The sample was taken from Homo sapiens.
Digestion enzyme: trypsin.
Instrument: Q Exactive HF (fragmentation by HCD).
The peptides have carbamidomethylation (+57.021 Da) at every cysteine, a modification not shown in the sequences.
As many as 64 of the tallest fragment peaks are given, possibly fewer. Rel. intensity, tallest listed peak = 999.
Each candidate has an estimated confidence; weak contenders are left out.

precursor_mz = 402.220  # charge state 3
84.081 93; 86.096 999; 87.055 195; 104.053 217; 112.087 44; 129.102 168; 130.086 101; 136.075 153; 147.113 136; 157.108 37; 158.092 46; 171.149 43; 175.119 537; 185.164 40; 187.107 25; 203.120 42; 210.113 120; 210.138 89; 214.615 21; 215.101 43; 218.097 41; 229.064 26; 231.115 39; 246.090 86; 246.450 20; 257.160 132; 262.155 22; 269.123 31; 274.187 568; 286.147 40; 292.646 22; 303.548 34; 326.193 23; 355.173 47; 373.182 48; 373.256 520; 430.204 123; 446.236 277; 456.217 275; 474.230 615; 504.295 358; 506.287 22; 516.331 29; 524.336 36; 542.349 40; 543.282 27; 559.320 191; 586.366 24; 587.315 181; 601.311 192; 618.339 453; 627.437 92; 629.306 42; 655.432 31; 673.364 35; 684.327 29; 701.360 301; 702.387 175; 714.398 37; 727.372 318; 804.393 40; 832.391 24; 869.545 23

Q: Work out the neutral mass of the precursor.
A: Result 1203.638 Da; calc: (m/z − 1.00728) × 3.

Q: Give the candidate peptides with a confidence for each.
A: RESTLNMVVR (0.99)

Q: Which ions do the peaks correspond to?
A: {"imm L/I": 86.096, "imm N": 87.055, "imm M": 104.053, "imm R-NH3": 112.087, "y1-H2O": 157.108, "y1-NH3": 158.092, "y1": 175.119, "int(MV-CO)": 203.120, "int(NM-CO)": 218.097, "int(MV)": 231.115, "int(NM)": 246.090, "y2-NH3": 257.160, "b2-NH3": 269.123, "y2": 274.187, "b2": 286.147, "b3-H2O": 355.173, "b3": 373.182, "y3": 373.256, "a4": 446.236, "b4-H2O": 456.217, "b4": 474.230, "y4": 504.295, "a5": 559.320, "b5": 587.315, "y5-NH3": 601.311, "y5": 618.339, "a6": 673.364, "b6-NH3": 684.327, "b6": 701.360, "y6-NH3": 714.398, "b7": 832.391}

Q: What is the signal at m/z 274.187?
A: Peak m/z 274.187 -> y2: the last 2 residues (VR), charge 1+.

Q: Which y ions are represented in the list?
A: y1, y2, y3, y4 and y5.

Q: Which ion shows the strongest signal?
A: m/z 86.096 is due to imm L/I, that is, the immonium ion of leucine or isoleucine.

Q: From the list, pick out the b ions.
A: b2, b3, b4, b5, b6 and b7.